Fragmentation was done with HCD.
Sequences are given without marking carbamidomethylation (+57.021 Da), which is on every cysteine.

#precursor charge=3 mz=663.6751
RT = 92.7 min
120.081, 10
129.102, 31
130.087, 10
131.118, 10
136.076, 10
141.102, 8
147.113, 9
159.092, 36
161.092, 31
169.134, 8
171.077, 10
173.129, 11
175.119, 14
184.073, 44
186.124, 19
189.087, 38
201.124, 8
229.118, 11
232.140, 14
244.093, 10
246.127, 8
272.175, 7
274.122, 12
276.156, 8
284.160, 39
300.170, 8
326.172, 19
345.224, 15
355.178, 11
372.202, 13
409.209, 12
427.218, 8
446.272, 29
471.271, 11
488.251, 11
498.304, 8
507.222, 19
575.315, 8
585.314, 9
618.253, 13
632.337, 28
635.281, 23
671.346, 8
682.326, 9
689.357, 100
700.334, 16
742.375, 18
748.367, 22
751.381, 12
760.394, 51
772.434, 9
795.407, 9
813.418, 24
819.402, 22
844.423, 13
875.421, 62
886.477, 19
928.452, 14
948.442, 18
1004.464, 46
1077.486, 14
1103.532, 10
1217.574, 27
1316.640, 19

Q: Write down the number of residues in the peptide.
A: A total of 19 residues.

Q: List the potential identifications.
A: TSLWGKVNVEDAGGETLGR
Conf.: 0.99
Could also be: none

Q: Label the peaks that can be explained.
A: 159.092 is Imm-W; 161.092 is a2; 171.077 is b2-H2O; 173.129 is int. SL-CO; 175.119 is y1; 186.124 is int. GK; 189.087 is b2; 201.124 is int. SL; 229.118 is int. VE; 232.140 is y2; 244.093 is int. DAG; 272.175 is int. LW-CO; 284.160 is b3-H2O; 300.170 is int. LW; 345.224 is y3; 372.202 is int. WGK; 446.272 is y4; 471.271 is int. WGKV; 488.251 is b4; 575.315 is y5; 632.337 is y6; 671.346 is y7-H2O; 689.357 is y7; 751.381 is y15(2+); 760.394 is y8; 772.434 is b7; 844.423 is y16(2+); 875.421 is y9; 886.477 is b8; 1004.464 is y10; 1103.532 is y11; 1217.574 is y12; 1316.640 is y13

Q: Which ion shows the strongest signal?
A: That's y7 at m/z 689.357, in other words the last 7 residues (GGETLGR), charge 1+.

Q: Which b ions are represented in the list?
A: b2, b4, b7 and b8.

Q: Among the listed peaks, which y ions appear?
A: y1, y2, y3, y4, y5, y6, y7, y8, y9, y10, y11, y12, y13, y15 and y16.

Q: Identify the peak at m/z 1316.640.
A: You are looking at y13 at m/z 1316.640, which corresponds to the last 13 residues (VNVEDAGGETLGR), charge 1+.